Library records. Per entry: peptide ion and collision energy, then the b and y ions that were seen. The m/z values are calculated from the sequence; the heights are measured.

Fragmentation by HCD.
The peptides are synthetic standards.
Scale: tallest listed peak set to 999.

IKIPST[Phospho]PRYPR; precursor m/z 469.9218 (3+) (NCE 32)
175.1190 130 y1
242.1863 280 b2
270.1812 220 b5^2
272.1717 90 y2
344.6981 999 y5^2
355.2704 210 b3
409.2146 50 b7^2
435.2350 50 y3
487.2652 130 b8^2
527.2475 589 y8^2
583.7896 160 y9^2
647.8370 40 y10^2
688.3889 160 y5

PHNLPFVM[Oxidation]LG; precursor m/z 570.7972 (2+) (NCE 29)
189.1234 669 y2
235.1190 310 b2
280.1530 70 b5^2
336.1588 709 y3
349.1619 300 b3
353.6872 70 b6^2
403.2214 729 b7^2
435.2272 120 y4
462.2459 769 b4
476.7391 999 b8^2
559.2987 90 b5
679.3484 360 y6
706.3671 719 b6
805.4355 959 b7
952.4709 759 b8

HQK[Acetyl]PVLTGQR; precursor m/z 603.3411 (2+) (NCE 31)
175.1190 60 y1
266.1248 320 b2
360.1990 20 y3
385.7296 50 y7^2
436.2303 200 b3
461.2467 50 y4
470.7823 20 y8^2
534.8116 70 y9^2
574.3307 80 y5
632.3515 20 b5
673.3992 20 y6
745.4355 30 b6
770.4519 999 y7
940.5574 639 y8
1068.6160 240 y9

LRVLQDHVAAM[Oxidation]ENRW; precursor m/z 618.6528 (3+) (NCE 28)
205.0972 30 y1
270.1924 10 b2
411.6818 20 y6^2
431.7483 999 b7^2
475.2412 80 y3
481.2825 420 b8^2
482.3449 10 b4
496.7346 30 y8^2
516.8011 300 b9^2
552.3196 120 b10^2
565.2640 70 y9^2
604.2838 60 y4
610.4035 40 b5
622.7775 10 y10^2
625.8373 40 b11^2
690.3586 40 b12^2
725.4304 220 b6
743.3488 10 y12^2
751.3192 60 y5
792.8830 20 y13^2
822.3563 160 y6
862.4894 160 b7
893.3934 390 y7
992.4619 90 y8

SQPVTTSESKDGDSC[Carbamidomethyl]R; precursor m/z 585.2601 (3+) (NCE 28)
216.0979 210 b2
422.1816 30 y3
462.6956 20 y8^2
570.7329 10 y10^2
594.2300 30 y5
621.2568 30 y11^2
671.7806 200 y12^2
709.2570 30 y6
721.3148 50 y13^2
769.8412 999 y14^2
924.3840 20 y8
1140.4586 10 y10
1342.5540 10 y12

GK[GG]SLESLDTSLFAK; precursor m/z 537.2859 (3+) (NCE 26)
147.1128 40 y1
218.1499 60 y2
300.1666 80 b2
315.1663 30 b5^2
333.6947 40 y6^2
358.6823 50 b6^2
365.2183 90 y3
387.1987 60 b3
391.2082 30 y7^2
415.2243 30 b7^2
447.7502 40 y8^2
472.7378 40 b8^2
478.3024 100 y4
491.2662 30 y9^2
500.2827 90 b4
523.2617 30 b9^2
565.3344 260 y5
629.3253 210 b5
666.3821 430 y6
716.3574 460 b6
781.4091 999 y7
829.4414 80 b7
894.4931 80 y8
944.4683 50 b8
981.5251 100 y9
1110.5677 20 y10